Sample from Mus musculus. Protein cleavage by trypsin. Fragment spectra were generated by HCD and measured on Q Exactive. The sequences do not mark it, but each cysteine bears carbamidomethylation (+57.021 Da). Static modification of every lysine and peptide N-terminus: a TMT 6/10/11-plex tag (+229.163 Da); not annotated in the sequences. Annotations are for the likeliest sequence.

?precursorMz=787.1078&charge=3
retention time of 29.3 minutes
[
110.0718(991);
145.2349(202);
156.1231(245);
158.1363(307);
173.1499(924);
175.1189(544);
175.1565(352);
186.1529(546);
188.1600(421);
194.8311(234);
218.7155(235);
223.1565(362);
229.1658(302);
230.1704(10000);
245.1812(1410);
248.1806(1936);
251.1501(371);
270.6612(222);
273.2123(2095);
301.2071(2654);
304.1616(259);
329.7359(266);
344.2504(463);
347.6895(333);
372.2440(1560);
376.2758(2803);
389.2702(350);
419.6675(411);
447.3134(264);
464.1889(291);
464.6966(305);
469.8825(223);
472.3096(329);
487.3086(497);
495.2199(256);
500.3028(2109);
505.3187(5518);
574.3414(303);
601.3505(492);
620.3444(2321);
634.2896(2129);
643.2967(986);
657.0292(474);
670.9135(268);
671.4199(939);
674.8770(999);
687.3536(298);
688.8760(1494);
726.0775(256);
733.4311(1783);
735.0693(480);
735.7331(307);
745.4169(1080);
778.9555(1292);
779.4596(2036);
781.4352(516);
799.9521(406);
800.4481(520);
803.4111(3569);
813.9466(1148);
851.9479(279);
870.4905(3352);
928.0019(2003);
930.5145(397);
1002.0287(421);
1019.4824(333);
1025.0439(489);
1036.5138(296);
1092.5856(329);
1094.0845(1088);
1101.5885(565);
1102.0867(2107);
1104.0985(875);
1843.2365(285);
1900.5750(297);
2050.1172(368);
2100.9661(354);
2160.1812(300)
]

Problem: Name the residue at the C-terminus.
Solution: K, lysine.

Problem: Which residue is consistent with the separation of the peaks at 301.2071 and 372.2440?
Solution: Observed difference: 71.0369. Matching residue: alanine (A). Residue mass: 71.0371.

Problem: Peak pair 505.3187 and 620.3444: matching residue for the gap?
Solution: A difference of 115.0257 is observed; it matches aspartate (D), residue mass 115.0269.

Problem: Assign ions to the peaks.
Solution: 376.2758 y1 +K | 505.3187 y2 +E | 620.3444 y3 +D | 733.4311 y4 +L | 870.4905 y5 +H | 670.9135 y7^2+ +KI | 778.9555 y9^2+ +SE | 930.5145 y12^2+ +TSD | 301.2071 b1 +A | 372.2440 b2 +A | 500.3028 b3 +Q | 601.3505 b4 +T | 803.4111 b6 +SD | 1019.4824 b8 +SE | 688.8760 b9^2+ +K | 745.4169 b10^2+ +I | 813.9466 b11^2+ +H | 928.0019 b13^2+ +LD | 487.3086 y2-H2O | 273.2123 a1 | 344.2504 a2 | 472.3096 a3 | 781.4352 parent-NH3^3+ | 223.1565 int IH-CO | 251.1501 int IH | 495.2199 int HLDE | 574.3414 int SEK | 110.0718 immonium H | 230.1704 tag ion | 779.4596 y9^2+ isotope

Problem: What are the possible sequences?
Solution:
  AAQTSDSEKIHLDEK: 0.99

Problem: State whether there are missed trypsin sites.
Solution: Uncut after K9; total 1.

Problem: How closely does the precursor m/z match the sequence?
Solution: theoretical_mz=787.1073; error=+0.7 ppm.

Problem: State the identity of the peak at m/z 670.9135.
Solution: The identity of the m/z 670.9135 peak is y7^2+: the last 7 residues (KIHLDEK), charge 2+.